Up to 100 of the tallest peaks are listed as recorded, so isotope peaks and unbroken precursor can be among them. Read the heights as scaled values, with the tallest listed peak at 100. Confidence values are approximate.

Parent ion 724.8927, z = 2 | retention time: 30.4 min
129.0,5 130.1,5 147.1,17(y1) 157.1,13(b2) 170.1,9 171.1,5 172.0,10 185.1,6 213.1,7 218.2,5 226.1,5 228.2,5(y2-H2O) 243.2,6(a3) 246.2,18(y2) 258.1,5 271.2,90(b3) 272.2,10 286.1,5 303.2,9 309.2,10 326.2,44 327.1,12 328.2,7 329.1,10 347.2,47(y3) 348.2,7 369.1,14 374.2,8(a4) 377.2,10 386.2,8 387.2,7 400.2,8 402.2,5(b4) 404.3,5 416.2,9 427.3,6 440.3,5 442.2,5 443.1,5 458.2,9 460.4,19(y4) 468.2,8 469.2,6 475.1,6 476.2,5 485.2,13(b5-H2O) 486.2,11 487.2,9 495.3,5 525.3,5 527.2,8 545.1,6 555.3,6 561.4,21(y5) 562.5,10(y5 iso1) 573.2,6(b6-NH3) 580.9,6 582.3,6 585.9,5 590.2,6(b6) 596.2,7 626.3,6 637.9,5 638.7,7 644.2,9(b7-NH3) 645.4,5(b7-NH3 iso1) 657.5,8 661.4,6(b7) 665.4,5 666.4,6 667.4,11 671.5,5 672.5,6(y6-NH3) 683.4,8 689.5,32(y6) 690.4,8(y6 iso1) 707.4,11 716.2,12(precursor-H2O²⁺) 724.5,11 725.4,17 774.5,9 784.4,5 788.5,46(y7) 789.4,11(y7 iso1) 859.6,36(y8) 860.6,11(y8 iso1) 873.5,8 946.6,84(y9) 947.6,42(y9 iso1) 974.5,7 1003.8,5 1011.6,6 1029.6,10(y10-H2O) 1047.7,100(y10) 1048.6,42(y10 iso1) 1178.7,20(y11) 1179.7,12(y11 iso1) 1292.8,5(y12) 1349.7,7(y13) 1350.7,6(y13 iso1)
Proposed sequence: VGNMTSAVQTITVK 99%
PTMs: none | Formula: C61H109N17O21S | Precursor mass error: +0.3 ppm | Bond coverage: 13 of 13 | Protein match: Type 3a cellulose-binding domain protein (Ccel_1491, B8I218) | Location: 523-536 | Species: Ruminiclostridium cellulolyticum | Measured neutral mass: 1447.771 Da | Order taken from the database: none

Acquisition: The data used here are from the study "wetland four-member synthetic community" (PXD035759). Sample conditions: organism: Ruminiclostridium cellulolyticum + Desulfovibrio vulgaris + Methanospirillum hungatei + Methanosaeta concilii; strain: H10 + Hildenborough + JF-1 + GP6; material: cells (quad-culture cell pellet); medium: modified VM medium with 10 g/L cellulose. Cleavage enzyme: trypsin. Acquisition details: instrument LTQ Orbitrap Elite, fragmentation HCD. Low-resolution MS/MS; allow 0.5 m/z on fragment masses.